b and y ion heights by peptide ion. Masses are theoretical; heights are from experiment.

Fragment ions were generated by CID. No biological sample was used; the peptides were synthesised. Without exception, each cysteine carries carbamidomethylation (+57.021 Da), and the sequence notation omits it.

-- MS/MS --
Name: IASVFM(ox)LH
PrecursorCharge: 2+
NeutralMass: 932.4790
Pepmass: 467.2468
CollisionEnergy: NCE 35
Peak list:
	156.0768   382 [y(1)]
	185.1284   353 [b(2)]
	269.1608   118 [y(2)]
	272.1605   88 [b(3)]
	371.2289   88 [b(4)]
	375.1862   147 [y(6) 2+]
	410.7047   176 [y(7) 2+]
	416.1962   88 [y(3)]
	563.2646   500 [y(4)]
	662.3331   118 [y(5)]
	665.3327   59 [b(6)]
	749.3651   999 [y(6)]
	778.4167   206 [b(7)]
	820.4022   118 [y(7)]

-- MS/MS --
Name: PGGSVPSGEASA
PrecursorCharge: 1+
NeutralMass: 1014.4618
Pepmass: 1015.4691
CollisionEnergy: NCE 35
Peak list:
	398.2034   20 [b(5)]
	521.2202   10 [y(6)]
	582.2882   40 [b(7)]
	618.2729   999 [y(7)]
	717.3414   70 [y(8)]
	768.3522   120 [b(9)]
	839.3893   120 [b(10)]
	861.3948   30 [y(10)]
	918.4163   10 [y(11)]
	926.4214   110 [b(11)]

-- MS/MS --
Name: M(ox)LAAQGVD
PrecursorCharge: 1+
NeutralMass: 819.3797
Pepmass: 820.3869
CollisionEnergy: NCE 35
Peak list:
	261.1267   70 [b(2)]
	332.1638   90 [b(3)]
	403.2010   70 [b(4)]
	418.1932   130 [y(4)]
	489.2303   180 [y(5)]
	531.2595   330 [b(5)]
	560.2675   100 [y(6)]
	588.2810   220 [b(6)]
	673.3515   10 [y(7)]
	687.3494   999 [b(7)]

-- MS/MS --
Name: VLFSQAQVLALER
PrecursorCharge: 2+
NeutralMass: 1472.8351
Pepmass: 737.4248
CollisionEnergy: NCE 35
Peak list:
	213.1598   40 [b(2)]
	304.1616   210 [y(2)]
	360.2282   90 [b(3)]
	417.2456   430 [y(3)]
	447.2602   60 [b(4)]
	488.2827   999 [y(4)]
	514.2984   30 [y(9) 2+]
	557.8144   70 [y(10) 2+]
	575.3188   190 [b(5)]
	601.3668   729 [y(5)]
	631.3486   849 [y(11) 2+]
	646.3559   210 [b(6)]
	687.8906   80 [y(12) 2+]
	700.4352   400 [y(6)]
	774.4145   170 [b(7)]
	828.4938   569 [y(7)]
	873.4828   370 [b(8)]
	899.5309   779 [y(8)]
	986.5670   549 [b(9)]
	1027.5895   240 [y(9)]
	1057.6040   330 [b(10)]
	1114.6215   579 [y(10)]
	1170.6881   210 [b(11)]
	1261.6899   300 [y(11)]
	1299.7307   110 [b(12)]

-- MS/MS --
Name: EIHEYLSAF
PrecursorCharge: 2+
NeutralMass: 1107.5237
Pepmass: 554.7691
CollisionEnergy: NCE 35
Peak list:
	166.0863   519 [y(1)]
	237.1234   310 [y(2)]
	243.1339   40 [b(2)]
	324.1554   180 [y(3)]
	380.1928   40 [b(3)]
	393.1951   90 [b(6) 2+]
	433.7058   10 [y(7) 2+]
	436.7111   40 [b(7) 2+]
	437.2395   90 [y(4)]
	472.2296   919 [b(8) 2+]
	490.2478   100 [y(8) 2+]
	509.2354   100 [b(4)]
	600.3028   20 [y(5)]
	672.2988   100 [b(5)]
	729.3454   20 [y(6)]
	785.3828   509 [b(6)]
	866.4043   30 [y(7)]
	872.4149   440 [b(7)]
	943.4520   999 [b(8)]
	979.4883   60 [y(8)]

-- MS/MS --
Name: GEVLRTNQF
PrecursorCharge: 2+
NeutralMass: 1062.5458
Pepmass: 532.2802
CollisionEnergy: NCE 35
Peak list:
	166.0863   90 [y(1)]
	187.0713   80 [b(2)]
	286.1397   170 [b(3)]
	294.1448   80 [y(2)]
	385.7114   30 [b(7) 2+]
	399.2238   80 [b(4)]
	408.1878   60 [y(3)]
	439.2481   300 [y(7) 2+]
	449.7407   999 [b(8) 2+]
	509.2354   220 [y(4)]
	555.3250   280 [b(5)]
	656.3726   100 [b(6)]
	665.3365   260 [y(5)]
	770.4155   160 [b(7)]
	778.4206   240 [y(6)]
	877.4890   100 [y(7)]
	898.4741   230 [b(8)]